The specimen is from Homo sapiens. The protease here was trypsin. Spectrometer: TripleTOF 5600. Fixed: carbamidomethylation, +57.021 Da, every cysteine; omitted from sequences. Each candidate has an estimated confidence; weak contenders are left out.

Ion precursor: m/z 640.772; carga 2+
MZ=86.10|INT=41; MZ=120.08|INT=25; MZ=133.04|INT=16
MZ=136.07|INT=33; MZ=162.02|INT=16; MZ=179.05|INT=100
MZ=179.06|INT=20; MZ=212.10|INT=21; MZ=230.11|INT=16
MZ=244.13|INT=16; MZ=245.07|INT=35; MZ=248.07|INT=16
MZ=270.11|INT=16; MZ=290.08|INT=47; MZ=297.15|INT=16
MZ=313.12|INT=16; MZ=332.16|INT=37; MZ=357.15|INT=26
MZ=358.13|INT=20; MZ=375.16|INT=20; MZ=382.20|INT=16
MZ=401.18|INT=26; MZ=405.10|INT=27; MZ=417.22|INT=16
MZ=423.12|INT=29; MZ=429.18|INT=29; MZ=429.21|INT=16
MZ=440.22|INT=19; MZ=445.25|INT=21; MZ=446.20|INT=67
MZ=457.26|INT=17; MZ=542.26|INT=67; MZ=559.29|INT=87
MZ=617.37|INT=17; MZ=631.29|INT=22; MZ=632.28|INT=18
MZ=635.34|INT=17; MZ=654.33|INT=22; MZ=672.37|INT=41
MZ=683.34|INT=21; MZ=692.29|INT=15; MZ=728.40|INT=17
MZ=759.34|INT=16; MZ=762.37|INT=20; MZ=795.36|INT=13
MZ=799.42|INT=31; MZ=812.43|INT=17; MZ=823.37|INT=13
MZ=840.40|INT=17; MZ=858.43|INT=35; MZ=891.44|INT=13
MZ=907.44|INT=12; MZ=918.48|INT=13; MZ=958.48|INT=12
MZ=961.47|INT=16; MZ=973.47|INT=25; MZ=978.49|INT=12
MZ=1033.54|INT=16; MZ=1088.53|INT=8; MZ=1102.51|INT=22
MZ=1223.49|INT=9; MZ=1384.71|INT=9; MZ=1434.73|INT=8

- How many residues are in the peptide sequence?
  It has 11 residues.

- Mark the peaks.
  179.05 (y1); 559.29 (b5); 446.20 (b4); 542.26 (b5-NH3); 290.08 (y2-H2O); 86.10 (immonium L/I); 672.37 (b6); 332.16 (int(PYA)); 858.43 (b8); 136.07 (immonium Y); 429.18 (b4-NH3); 423.12 (y3); 405.10 (y3-H2O); 973.47 (b9); 1102.51 (b10); 445.25 (int(PYAL)); 375.16 (b3); 133.04 (immonium C(cam))

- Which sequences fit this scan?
  NPYALLGEDEC - 99%

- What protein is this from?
  Guanine nucleotide-binding protein-like 1 (GNL1, P36915), residues 597 to 607.

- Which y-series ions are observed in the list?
  y1 and y3.